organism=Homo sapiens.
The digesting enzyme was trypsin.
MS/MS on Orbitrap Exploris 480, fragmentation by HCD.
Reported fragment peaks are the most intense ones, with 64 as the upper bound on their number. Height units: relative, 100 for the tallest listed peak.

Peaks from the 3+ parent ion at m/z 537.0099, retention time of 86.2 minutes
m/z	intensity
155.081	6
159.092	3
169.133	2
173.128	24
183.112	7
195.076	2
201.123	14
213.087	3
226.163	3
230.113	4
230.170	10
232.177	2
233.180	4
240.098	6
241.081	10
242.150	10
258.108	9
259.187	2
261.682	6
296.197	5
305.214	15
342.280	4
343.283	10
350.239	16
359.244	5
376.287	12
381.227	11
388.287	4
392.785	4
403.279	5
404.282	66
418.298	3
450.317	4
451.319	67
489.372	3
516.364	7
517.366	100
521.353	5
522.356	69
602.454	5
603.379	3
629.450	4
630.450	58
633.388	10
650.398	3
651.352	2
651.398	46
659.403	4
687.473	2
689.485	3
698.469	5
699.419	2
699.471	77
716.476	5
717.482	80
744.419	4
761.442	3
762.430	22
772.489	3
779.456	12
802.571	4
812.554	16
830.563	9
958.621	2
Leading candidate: [TMTpro]-VLISLQEAK[TMTpro]
ID confidence: high
Next best: none
Modified residues: a TMTpro tag on the N-terminus and a TMTpro tag on K9
Formula: C61[13C]14H131N13[15N]4O20
Calculated monoisotopic mass: 1608.0107 Da
Precursor error: -1.8 ppm
Matched intensity: 84%
Cleavages seen: 8 of 8
Neutral mass: 1608.008 Da
Termini: one end was not made by the enzyme
What each peak is: 173.13 is internal-IS-28; 183.11 is internal-IS-18; 201.12 is internal-IS; 226.16 is y1(2+); 230.11 is internal-QE-28; 240.10 is internal-QE-18; 242.15 is internal-LQ; 258.11 is internal-QE; 261.68 is y2(2+); 305.21 is whole tag; 376.29 is a1; 381.23 is y4-18(2+); 404.28 is b1; 451.32 is y1; 489.37 is a2; 517.37 is b2; 522.36 is y2; 602.45 is a3; 603.38 is y8(2+); 630.45 is b3; 633.39 is y3-18; 651.40 is y3; 689.49 is a4; 699.47 is b4-18; 717.48 is b4; 761.44 is y4-18; 762.43 is y4-17; 779.46 is y4; 802.57 is a5; 812.55 is b5-18; 830.56 is b5; 958.62 is b6